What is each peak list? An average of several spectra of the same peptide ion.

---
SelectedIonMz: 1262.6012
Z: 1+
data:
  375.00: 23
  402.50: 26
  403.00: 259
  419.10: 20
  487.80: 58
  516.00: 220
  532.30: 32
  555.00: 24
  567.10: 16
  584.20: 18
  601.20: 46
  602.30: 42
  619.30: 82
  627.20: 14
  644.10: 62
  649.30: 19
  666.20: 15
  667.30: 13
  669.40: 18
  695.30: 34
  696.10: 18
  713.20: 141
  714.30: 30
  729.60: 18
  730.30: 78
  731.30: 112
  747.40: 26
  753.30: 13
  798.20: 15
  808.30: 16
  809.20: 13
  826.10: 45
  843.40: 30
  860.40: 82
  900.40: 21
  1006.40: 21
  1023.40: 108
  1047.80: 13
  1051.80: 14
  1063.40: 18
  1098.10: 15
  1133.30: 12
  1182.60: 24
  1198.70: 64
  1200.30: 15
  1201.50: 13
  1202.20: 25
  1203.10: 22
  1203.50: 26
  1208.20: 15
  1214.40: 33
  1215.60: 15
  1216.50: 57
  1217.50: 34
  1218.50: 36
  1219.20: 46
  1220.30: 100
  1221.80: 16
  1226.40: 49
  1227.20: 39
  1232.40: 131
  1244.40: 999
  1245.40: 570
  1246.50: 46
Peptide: Q(-17.03)QYLQSIEDR - 0.99
Chemical formula: C54H83N15O20
Matched intensity: 48%
Order not shown by the fragments: Q1-Q2, I7-R10
Matched peaks:
ion	m/z
a3	375.00
b3	403.00
b4	516.00
y5	619.30
b6-H2O	713.20
b6-H2O 13C	714.30
b6	731.30
y7	860.40
y8	1023.40
prec-H2O	1244.40

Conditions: The specimen is from Rattus norvegicus. Ion dissociation was performed by CID. Fragments were measured at unit resolution, so match them within 0.5 m/z.